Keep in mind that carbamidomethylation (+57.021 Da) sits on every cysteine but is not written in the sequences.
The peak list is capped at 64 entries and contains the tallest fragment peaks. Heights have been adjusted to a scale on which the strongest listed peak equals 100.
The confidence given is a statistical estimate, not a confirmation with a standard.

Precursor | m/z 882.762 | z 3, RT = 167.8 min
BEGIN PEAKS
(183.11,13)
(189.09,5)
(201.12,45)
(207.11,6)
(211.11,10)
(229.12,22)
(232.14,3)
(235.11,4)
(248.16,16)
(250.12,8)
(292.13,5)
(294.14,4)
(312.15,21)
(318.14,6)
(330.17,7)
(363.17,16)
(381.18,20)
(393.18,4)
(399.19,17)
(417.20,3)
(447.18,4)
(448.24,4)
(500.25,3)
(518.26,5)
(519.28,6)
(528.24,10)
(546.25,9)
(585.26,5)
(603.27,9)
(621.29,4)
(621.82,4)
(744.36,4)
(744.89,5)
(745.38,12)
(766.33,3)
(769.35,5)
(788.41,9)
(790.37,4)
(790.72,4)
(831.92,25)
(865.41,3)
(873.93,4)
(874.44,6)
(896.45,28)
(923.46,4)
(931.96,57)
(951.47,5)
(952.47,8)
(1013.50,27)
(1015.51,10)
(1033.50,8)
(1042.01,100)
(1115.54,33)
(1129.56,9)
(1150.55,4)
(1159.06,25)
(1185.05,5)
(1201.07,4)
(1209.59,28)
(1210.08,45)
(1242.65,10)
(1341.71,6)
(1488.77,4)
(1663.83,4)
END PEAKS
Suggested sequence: EVTSFGYAESSFVLNNRPEAAETK
P(correct): 0.99
Mods: none | Calculated monoisotopic mass: 2645.2609 Da | Matched intensity: 81% | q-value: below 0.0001 | Observed mass: 2645.264 Da | Order taken from the database: E1-V2, N16-R17, P18-E19, A21-E22, T23-K24
Peak assignments: internal-TS at 189.09 | a2 at 201.12 | internal-SF-CO at 207.11 | b2-H2O at 211.11 | b2 at 229.12 | internal-SF at 235.11 | y2 at 248.16 | internal-SFG at 292.13 | b3-H2O at 312.15 | b3 at 330.17 | internal-TSFG at 393.18 | b4-H2O at 399.19 | b4 at 417.20 | y4 at 448.24 | y5 at 519.28 | b5-H2O at 546.25 | b6-H2O at 603.27 | b6 at 621.29 | y11 2+ at 621.82 | y13 2+ at 744.89 | y7 at 745.38 | b7-H2O at 766.33 | y14 2+ at 788.41 | y15 2+ at 831.92 | y16 2+ at 896.45 | y17 2+ at 931.96 | y18 2+ at 1013.50 | y9 at 1015.51 | y19-NH3 2+ at 1033.50 | y19 2+ at 1042.01 | y20 2+ at 1115.54 | y10 at 1129.56 | y21-NH3 2+ at 1150.55 | y21 2+ at 1159.06 | y22-NH3 2+ at 1201.07 | y22 2+ at 1209.59 | y22 2+ isotope at 1210.08 | y11 at 1242.65 | y12 at 1341.71 | y13 at 1488.77

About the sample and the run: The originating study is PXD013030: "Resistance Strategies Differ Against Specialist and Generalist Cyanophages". Sample conditions: organism: Synechococcus; treatment: uninfected. Digestion: trypsin. Instrument and fragmentation method: Q Exactive, HCD.